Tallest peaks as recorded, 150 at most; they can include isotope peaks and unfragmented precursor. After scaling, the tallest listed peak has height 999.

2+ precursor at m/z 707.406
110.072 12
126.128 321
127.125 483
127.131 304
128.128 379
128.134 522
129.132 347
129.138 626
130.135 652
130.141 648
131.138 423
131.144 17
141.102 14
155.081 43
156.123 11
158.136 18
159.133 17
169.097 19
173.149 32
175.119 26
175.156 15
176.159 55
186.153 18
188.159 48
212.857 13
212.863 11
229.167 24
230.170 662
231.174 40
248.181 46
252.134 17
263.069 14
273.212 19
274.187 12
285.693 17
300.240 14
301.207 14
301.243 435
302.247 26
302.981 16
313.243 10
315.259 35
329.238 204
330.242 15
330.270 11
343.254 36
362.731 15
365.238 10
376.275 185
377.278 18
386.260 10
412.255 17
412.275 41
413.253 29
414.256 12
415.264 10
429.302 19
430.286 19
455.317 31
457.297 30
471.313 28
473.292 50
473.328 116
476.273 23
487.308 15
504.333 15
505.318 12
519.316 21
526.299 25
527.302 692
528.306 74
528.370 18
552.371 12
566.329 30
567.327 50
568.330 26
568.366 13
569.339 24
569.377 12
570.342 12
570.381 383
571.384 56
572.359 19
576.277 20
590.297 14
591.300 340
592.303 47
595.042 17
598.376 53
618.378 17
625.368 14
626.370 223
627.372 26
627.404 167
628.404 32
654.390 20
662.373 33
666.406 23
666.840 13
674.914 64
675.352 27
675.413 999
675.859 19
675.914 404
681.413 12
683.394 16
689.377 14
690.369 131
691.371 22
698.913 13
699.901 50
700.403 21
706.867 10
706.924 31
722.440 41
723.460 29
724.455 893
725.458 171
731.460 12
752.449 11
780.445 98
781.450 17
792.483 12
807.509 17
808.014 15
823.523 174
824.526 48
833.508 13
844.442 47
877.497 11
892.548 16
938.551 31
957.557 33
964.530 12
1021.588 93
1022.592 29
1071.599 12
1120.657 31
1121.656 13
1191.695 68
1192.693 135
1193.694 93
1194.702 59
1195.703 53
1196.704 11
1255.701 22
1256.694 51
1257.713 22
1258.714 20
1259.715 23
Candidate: (+229.16)-VM(+15.99)DVPGPPK(+229.16), probability 99%
PTMs: a TMT 6/10/11-plex tag on the N-terminus, oxidation on M2 and a TMT 6/10/11-plex tag on K9
Chemical formula: C58[13C]8H110N12[15N]2O17S
Calculated mass: 1412.8103 Da
Share of listed intensity explained: 83%
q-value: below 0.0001
Source protein: Titin (TTN, A0A5F5PKC5)
Protein's organism: Equus caballus
Precursor neutral mass: 1412.797 Da
Residues the ladder does not order: none
Peak annotations:
reporter ion	126.13
reporter ion	127.13
reporter ion	127.13
reporter ion	128.13
reporter ion	128.13
reporter ion	129.13
reporter ion	129.14
reporter ion	130.14
reporter ion	130.14
reporter ion	131.14
reporter ion	131.14
cleaved tag	230.17
cleaved tag iso1	231.17
int PGP	252.13
a1	301.24
a1 iso1	302.25
b1	329.24
b1 iso1	330.24
y5(2+)	362.73
y1	376.28
y1 iso1	377.28
b2-64	412.28
y2-18	455.32
y2	473.33
b2	476.27
b3-64	527.30
b3-64 iso1	528.31
y3-18	552.37
y3	570.38
y3 iso1	571.38
b3	591.30
b3 iso1	592.30
b4-64	626.37
b4-64 iso1	627.37
y4	627.40
y4 iso1	628.40
a4	662.37
prec-64(2+)	675.41
prec-64(2+) iso1	675.91
b4	690.37
b4 iso1	691.37
y5	724.46
y5 iso1	725.46
b6-64	780.45
b6-64 iso1	781.45
y6	823.52
y6 iso1	824.53
b6	844.44
b7-64	877.50
y7	938.55
y8-64	1021.59
y8-64 iso1	1022.59

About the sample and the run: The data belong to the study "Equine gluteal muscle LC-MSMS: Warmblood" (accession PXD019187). The sample was obtained from Equus caballus. Sample details: strain: Warmblood; material: gluteus medius muscle; mixed groups: myofibrillar myopathy and control horses in one TMT10 set; extract: RIPA buffer protein extract, tryptic peptides. Protein cleavage by trypsin. Source instrument: Q Exactive HF.